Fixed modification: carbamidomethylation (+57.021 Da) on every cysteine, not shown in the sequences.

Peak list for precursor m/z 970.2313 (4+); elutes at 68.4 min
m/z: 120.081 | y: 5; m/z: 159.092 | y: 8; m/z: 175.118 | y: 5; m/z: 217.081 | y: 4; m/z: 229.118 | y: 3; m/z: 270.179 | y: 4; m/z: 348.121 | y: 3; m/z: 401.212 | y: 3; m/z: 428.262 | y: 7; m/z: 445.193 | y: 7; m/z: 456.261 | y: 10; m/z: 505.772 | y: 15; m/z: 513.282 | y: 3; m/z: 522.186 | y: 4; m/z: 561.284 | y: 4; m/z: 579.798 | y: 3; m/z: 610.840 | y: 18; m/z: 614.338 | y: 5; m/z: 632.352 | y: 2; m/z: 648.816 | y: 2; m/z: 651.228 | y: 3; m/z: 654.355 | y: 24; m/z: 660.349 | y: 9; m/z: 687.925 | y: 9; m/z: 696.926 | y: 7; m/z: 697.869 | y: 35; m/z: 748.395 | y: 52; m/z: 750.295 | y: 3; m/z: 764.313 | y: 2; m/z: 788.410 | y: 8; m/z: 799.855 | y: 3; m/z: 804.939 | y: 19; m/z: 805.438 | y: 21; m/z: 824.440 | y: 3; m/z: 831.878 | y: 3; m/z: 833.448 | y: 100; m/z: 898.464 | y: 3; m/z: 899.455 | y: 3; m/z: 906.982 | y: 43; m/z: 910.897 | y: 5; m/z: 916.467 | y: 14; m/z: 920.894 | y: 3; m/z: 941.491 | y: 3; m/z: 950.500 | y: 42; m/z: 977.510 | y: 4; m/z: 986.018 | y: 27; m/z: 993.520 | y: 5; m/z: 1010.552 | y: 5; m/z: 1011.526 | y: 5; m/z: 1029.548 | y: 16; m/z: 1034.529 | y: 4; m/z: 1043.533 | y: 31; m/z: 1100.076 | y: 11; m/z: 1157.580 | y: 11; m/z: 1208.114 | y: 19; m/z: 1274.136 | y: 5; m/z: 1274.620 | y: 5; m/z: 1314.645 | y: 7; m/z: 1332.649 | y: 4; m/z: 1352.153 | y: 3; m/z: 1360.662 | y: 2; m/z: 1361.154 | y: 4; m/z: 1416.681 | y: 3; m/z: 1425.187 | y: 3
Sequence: VGLWGFQQIESSMTDLDASFGLTSSPIPGLEGRPER (99%)
PTMs: none
Precursor mass error: -0.8 ppm
Bond coverage: 26 of 35
Organism: Homo sapiens
Measured neutral mass: 3876.896 Da
Ions assigned: y(16)(2+) (833.448), y(14)(2+) (748.395), y(17)(2+) (906.982), y(18)(2+) (950.500), y(13)(2+) (697.869), y(20)(2+) (1043.533), y(19)(2+) (986.018), y(12)(2+) (654.355), y(15)(2+) 13C (805.438), y(23)(2+) (1208.114), y(15)(2+) (804.939), y(11)(2+) (610.840), b(9) (1029.548), y(9)(2+) (505.772), b(8) (916.467), y(22)(2+) (1157.580), y(21)(2+) (1100.076), b(4) (456.261), b(6) (660.349), b(7) (788.410), Imm-W (159.092), b(12)-18 (1314.645), a(4) (428.262), internal-TDLD (445.193), y(5) (614.338), y(9)-17 (993.520), Imm-F (120.081), y(1) (175.118), y(26)(2+) 13C (1361.154), y(20)-18(2+) (1034.529), y(19)-17(2+) (977.510), internal-ES (217.081), b(12) (1332.649), b(3) (270.179), b(8)-18 (898.464), y(3) (401.212), b(5) (513.282), internal-DL (229.118), internal-MTD (348.121), y(26)-17(2+) (1352.153), y(18)-18(2+) (941.491), y(27)-17(2+) (1416.681), y(27)(2+) (1425.187), y(16)-18(2+) (824.440), y(26)(2+) (1360.662), a(6) (632.352)

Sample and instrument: Sample origin: Homo sapiens. The peptides come from proteins digested with trypsin. Spectra were acquired by HCD fragmentation.